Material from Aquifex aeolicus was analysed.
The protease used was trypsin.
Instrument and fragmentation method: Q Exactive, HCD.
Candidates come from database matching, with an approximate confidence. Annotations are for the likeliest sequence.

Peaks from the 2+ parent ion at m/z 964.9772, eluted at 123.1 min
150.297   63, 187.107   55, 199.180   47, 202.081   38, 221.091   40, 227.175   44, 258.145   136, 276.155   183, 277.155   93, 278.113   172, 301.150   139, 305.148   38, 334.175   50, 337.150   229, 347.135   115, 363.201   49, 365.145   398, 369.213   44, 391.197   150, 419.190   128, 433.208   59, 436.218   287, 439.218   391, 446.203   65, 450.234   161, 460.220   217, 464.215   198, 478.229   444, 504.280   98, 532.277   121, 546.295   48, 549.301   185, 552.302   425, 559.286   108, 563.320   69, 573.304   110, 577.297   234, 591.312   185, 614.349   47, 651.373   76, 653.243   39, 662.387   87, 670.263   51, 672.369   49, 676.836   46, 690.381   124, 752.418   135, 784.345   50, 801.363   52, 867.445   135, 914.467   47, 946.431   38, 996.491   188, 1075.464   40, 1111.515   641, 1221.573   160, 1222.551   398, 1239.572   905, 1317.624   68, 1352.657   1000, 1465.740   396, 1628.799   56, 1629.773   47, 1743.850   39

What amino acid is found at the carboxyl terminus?
Lysine [K].

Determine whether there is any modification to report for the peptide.
No, none to report.

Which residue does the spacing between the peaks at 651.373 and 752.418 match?
The residue mass of threonine (T) is 101.048, which matches the gap of 101.045.

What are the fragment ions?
{"y2": 276.155, "y3": 439.218, "y4": 552.302, "y5": 651.373, "y6": 752.418, "y7": 867.445, "y8": 996.491, "y9": 1111.515, "y10": 1239.572, "y11": 1352.657, "y11^2+": 676.836, "y12": 1465.740, "y13": 1628.799, "b2": 187.107, "b4": 301.150, "b5": 464.215, "b6": 577.297, "b7": 690.381, "y2-18": 258.145, "y10-18": 1221.573, "y10-17": 1222.551, "b5-18": 446.203, "b6-18": 559.286, "b7-18": 672.369, "a5": 436.218, "a6": 549.301, "a7": 662.387, "LL-28 internal": 199.180, "SGG internal": 202.081, "GY internal": 221.091, "LL internal": 227.175, "YL internal": 277.155, "GGY internal": 278.113, "GYL internal": 334.175, "SGGY internal": 365.145, "GGYL internal": 391.197}

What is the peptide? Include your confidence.
VSGGYLLQDEDTVLYEK
Probability correct: 0.99
Competing matches: none found

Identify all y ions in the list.
y2, y3, y4, y5, y6, y7, y8, y9, y10, y11, y12 and y13.

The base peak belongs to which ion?
m/z 1352.657: y11, the last 11 residues (LQDEDTVLYEK), charge 1+.

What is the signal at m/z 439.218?
The m/z 439.218 peak is y3, meaning the last 3 residues (YEK), charge 1+.

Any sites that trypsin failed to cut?
No, none.